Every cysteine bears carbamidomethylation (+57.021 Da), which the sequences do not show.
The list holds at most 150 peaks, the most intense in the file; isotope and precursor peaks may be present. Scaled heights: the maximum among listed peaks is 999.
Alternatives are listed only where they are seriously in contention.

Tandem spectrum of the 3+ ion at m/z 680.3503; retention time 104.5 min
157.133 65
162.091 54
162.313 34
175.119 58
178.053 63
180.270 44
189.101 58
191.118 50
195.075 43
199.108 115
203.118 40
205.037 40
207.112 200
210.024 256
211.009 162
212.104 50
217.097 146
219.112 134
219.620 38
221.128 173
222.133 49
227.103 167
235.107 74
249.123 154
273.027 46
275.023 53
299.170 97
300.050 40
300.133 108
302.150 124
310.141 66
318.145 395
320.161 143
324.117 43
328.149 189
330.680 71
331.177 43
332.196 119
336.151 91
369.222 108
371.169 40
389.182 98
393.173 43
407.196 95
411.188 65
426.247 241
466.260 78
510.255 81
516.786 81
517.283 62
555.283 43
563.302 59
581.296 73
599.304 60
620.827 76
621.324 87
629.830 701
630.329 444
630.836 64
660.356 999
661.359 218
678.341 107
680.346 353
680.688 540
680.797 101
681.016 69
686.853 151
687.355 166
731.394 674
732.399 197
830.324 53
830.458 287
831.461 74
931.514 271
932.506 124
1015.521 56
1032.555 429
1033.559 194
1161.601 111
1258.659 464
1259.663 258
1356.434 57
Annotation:
* 175.119 = y1
* 369.222 = y3
* 426.247 = y4
* 563.302 = y5
* 660.356 = y6
* 330.680 = y6++
* 731.394 = y7
* 830.458 = y8
* 931.514 = y9
* 466.260 = y9++
* 1032.555 = y10
* 516.786 = y10++
* 1161.601 = y11
* 581.296 = y11++
* 1258.659 = y12
* 629.830 = y12++
* 686.853 = y13++
* 235.107 = b2
* 336.151 = b3
* 1015.521 = y10-NH3
* 620.827 = y12-H2O++
* 621.324 = y12-NH3++
* 678.341 = y13-NH3++
* 217.097 = b2-H2O
* 318.145 = b3-H2O
* 207.112 = a2
* 680.346 = parent+++
* 191.118 = internal FA-CO
* 199.108 = internal PE-CO
* 212.104 = internal NP
* 219.112 = internal FA
* 221.128 = internal TF-CO
* 227.103 = internal PE
* 249.123 = internal TF
* 299.170 = internal ALN
* 302.150 = internal TFA-H2O
* 310.141 = internal PET-H2O
* 320.161 = internal TFA
* 328.149 = internal PET
* 332.196 = internal FAL
* 599.304 = internal PETTVA
* 222.133 = internal TF-CO isotope
* 517.283 = y10++ isotope
* 630.329 = y12++ isotope
* 630.836 = y12++ 2nd isotope
* 661.359 = y6 isotope
* 687.355 = y13++ isotope
* 732.399 = y7 isotope
* 831.461 = y8 isotope
* 1033.559 = y10 isotope
* 1259.663 = y12 isotope
Call: FSTFALNPETTVAPHGPPR
Est. probability: 98%
Close rivals: none in contention
Molecular formula: C93H139N25O27; Monoisotopic mass: 2038.0272 Da; Share of listed intensity explained: 79%; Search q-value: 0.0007; Cleavage: one end was not made by the enzyme

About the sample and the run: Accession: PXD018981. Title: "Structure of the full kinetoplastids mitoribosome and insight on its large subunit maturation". Species listed for the study: Leishmania tarentolae and Trypanosoma cruzi cruzi. The protease used was trypsin. Data acquired on Q Exactive.